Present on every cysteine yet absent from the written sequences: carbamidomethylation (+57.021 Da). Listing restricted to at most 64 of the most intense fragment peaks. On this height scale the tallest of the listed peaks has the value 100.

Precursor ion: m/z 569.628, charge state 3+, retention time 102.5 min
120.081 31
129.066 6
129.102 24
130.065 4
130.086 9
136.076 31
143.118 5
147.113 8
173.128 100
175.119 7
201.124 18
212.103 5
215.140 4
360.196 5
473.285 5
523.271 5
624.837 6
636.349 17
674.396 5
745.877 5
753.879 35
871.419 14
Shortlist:
  SIEELRVEDYIANR: 0.90
PTMs: none; Monoisotopic mass: 1705.8635 Da; Explained intensity: 64%; Backbone bonds with an ion: 6 of 13; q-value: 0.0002
Fragment annotation:
a2	173.128
y12^2	753.879
Imm-Y	136.076
b2	201.124
y5	636.349
y1	175.119
y10^2	624.837
y3	360.196
y4	473.285

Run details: Sample from Caenorhabditis elegans. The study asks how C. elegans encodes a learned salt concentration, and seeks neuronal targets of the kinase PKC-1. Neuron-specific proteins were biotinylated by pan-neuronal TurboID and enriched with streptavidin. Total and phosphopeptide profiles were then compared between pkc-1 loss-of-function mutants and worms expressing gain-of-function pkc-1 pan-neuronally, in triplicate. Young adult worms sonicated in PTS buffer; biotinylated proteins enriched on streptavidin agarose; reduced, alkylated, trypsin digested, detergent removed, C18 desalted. Protease used: trypsin. The instrument was Q Exactive HF, and the fragmentation method was HCD.